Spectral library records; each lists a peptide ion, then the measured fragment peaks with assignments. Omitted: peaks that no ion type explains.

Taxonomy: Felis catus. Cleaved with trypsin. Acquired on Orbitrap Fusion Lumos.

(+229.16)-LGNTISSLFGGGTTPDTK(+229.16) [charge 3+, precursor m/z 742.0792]
[120.080, 45][imm(F)] [201.123, 6][internal IS] [230.170, 39][tag ion] [336.200, 6][y4-18^2+] [343.254, 6][b1] [345.205, 17][y4^2+] [376.276, 33][y1] [477.323, 57][y2] [514.318, 11][b3] [587.371, 40][a4]
[592.350, 22][y3] [615.366, 43][b4] [689.403, 100][y4] [700.455, 10][a5] [728.450, 22][b5] [790.451, 12][y5] [797.469, 9][b6-18] [815.482, 22][b6] [884.500, 35][b7-18] [891.495, 8][y6]
[902.513, 54][b7] [987.606, 8][a8] [997.587, 10][b8-18] [1005.543, 6][y8] [1015.596, 34][b8] [1062.562, 15][y9] [1134.671, 7][a9] [1162.664, 13][b9] [1219.688, 7][b10] [1333.727, 6][b12]
How sure: 0.99

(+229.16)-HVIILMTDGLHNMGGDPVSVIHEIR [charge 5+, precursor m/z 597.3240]
[110.071, 42][imm(H)] [175.119, 18][y1] [230.170, 63][tag ion] [288.203, 18][y2] [290.194, 32][b3^2+] [346.737, 33][b4^2+] [367.229, 72][b1] [466.297, 100][b2] [525.310, 14][y9^2+] [554.305, 49][y4]
[579.382, 81][b3] [667.389, 44][y5] [692.466, 29][b4] [766.453, 17][y6] [805.551, 15][b5] [853.487, 80][y7] [964.482, 24][y18-18^2+] [1049.615, 28][y9]
How sure: 0.99

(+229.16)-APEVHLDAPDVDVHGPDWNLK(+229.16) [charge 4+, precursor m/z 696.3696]
[110.071, 100][imm(H)] [169.097, 6][internal AP] [195.087, 7][internal HG] [213.087, 10][internal PD] [230.170, 17][tag ion] [237.135, 9][internal VH] [251.150, 8][internal HL] [270.110, 5][internal GPD] [301.207, 16][b1] [366.177, 7][internal EVH]
[376.276, 28][y1] [382.219, 52][b5^2+] [427.183, 27][internal PDVD] [438.761, 7][b6^2+] [489.360, 13][y2] [496.275, 54][b7^2+] [499.307, 8][a3] [526.249, 6][internal PDVDV] [527.303, 48][b3] [531.793, 17][b8^2+]
[594.636, 6][b15^3+] [598.324, 21][y8^2+] [598.376, 15][a4] [603.403, 19][y3] [626.371, 78][b4] [637.833, 10][b10^2+] [638.336, 11][b10^2+ isotope] [647.859, 15][y9^2+] [744.880, 23][b12^2+] [745.381, 30][b12^2+ isotope]
[763.430, 9][b5] [789.481, 25][y4] [860.945, 12][y13^2+] [861.447, 25][y13^2+ isotope] [904.507, 6][y5] [991.542, 5][b7] [1001.561, 24][y6] [1058.582, 53][y7] [1062.575, 7][b8] [1178.621, 9][y8-17]
[1195.641, 10][y8]
How sure: 0.99